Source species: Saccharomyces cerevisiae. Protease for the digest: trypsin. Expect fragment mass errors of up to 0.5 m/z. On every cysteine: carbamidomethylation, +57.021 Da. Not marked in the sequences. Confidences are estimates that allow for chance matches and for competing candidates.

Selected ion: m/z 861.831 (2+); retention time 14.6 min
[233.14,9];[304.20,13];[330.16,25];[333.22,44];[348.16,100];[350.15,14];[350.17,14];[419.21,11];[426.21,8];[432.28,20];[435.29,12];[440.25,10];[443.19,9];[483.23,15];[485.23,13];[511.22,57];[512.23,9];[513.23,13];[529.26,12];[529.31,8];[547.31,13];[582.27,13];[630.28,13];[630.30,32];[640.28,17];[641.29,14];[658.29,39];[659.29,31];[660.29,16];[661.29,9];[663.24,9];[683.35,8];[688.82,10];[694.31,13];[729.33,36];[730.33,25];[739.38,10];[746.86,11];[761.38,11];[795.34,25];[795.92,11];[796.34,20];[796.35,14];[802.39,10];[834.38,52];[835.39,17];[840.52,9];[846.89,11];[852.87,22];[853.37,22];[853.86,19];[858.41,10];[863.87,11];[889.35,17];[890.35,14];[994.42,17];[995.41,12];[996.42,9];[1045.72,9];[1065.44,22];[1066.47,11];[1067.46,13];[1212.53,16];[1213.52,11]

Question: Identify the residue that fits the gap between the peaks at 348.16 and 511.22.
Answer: Gap of 163.06 observed, consistent with residue mass 163.06 for tyrosine (Y).

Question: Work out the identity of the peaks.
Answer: 333.22 y3 +KAD | 432.28 y4 +V | 547.31 y5 +D | 834.38 y8 +GDD | 994.42 y9 +C | 1065.44 y10 +A | 1212.53 y11 +F | 233.14 b2 +MT | 348.16 b3 +D | 511.22 b4 +Y | 658.29 b5 +F | 729.33 b6 +A | 889.35 b7 +C | 529.26 y5-H2O | 330.16 b3-H2O | 640.28 b5-H2O | 483.23 a4 | 630.30 a5 | 852.87 p-H2O(2+) | 512.23 b4 isotope | 835.39 y8 isotope | 995.41 y9 isotope | 1066.47 y10 isotope | 1213.52 y11 isotope

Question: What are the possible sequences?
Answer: MTDYFACGDDDVKAD, probability 99%

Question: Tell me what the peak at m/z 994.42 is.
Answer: The peak at m/z 994.42 comes from y9, that is, the last 9 residues (CGDDDVKAD), charge 1+.